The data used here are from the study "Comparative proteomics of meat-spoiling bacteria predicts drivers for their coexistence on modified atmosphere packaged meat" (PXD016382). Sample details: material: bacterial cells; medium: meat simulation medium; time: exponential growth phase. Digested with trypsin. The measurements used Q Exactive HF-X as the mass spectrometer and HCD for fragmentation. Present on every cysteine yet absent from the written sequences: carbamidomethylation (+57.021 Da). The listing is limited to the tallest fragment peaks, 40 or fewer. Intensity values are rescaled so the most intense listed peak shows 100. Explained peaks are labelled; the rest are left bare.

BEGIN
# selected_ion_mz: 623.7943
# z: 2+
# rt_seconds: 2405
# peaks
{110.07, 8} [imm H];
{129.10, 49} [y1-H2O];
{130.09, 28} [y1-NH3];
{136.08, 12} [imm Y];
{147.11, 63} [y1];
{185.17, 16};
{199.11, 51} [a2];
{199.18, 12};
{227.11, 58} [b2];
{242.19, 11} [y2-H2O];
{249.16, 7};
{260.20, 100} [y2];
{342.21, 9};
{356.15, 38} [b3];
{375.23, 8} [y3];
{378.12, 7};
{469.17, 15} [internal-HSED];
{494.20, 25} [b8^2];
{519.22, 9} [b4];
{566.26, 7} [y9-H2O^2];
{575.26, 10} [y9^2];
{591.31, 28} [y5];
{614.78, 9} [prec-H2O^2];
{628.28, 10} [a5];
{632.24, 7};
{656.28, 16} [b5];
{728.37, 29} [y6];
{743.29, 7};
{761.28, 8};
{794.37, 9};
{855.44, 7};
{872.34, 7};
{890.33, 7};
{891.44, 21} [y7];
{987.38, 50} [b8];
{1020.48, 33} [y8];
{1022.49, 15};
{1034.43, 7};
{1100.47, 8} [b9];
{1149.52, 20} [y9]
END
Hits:
- PEEYHSEDLK (firm)
PTMs: none
Molecular formula: C54H79N13O21
Precursor mass error: +18.2 ppm
Share of listed intensity explained: 85%
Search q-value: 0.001
Termini: one end was not made by the enzyme
Residues whose order the peaks leave open: S6-E7